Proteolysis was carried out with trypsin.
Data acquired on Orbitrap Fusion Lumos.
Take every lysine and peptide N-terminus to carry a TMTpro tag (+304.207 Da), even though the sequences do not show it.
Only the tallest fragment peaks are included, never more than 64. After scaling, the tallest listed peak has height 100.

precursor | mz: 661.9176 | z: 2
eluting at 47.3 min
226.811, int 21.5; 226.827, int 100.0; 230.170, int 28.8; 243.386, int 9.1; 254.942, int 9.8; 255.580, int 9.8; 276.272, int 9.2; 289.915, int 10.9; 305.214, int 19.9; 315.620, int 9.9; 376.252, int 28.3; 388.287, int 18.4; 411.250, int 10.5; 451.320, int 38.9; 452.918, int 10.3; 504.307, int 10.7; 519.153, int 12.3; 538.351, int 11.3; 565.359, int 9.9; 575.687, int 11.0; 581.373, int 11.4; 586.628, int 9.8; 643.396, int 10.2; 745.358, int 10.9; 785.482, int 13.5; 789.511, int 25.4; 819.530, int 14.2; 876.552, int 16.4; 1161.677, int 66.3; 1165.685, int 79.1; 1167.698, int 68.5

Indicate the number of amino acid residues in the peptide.
8 amino acid residues.

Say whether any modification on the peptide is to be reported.
Negative.

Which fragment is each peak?
451.32: y1+ +K, 538.35: y2+ +S, 819.53: y5+ +PAI, 876.55: y6+ +G, 376.25: b1+ +A, 504.31: b3+ +AG, 785.48: b6+ +PAI, 305.21: whole tag

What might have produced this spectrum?
AAGPAISK (0.98)

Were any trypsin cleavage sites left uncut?
No site was missed.

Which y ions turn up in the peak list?
y1, y2, y5 and y6.

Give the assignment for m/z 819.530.
For m/z 819.530, the assignment is y5+: the last 5 residues (PAISK), charge 1+.